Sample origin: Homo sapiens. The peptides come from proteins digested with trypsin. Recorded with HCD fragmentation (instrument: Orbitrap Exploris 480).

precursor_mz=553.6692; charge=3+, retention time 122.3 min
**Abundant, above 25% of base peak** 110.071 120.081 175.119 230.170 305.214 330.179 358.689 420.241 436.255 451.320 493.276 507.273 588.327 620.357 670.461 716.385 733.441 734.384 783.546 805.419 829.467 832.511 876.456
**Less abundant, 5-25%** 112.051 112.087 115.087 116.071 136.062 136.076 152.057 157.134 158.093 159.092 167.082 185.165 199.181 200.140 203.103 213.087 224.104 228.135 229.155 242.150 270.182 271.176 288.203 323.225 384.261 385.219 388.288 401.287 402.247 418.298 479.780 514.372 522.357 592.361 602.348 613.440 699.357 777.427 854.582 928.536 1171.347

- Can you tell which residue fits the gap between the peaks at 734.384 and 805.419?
  The residue mass of alanine (A) is 71.037, which matches the gap of 71.035.

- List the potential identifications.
  (tmtpro)-MGPSGAALGVLILR
Probability correct: 99%

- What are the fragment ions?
  imm R-NH3 = 112.087; y(1)-NH3 = 158.093; y(1) = 175.119; internal ALG = 242.150; internal LGV = 270.182; y(2)-NH3 = 271.176; y(2) = 288.203; intact tag = 305.214; y(3)-NH3 = 384.261; y(3) = 401.287; b(1) = 436.255; b(2) = 493.276; y(4) = 514.372; y(5) = 613.440; y(6) = 670.461; b(5) = 734.384; a(6) = 777.427; y(7) = 783.546; b(6) = 805.419; y(8) = 854.582; b(7) = 876.456

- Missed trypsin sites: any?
  Missed sites: 0.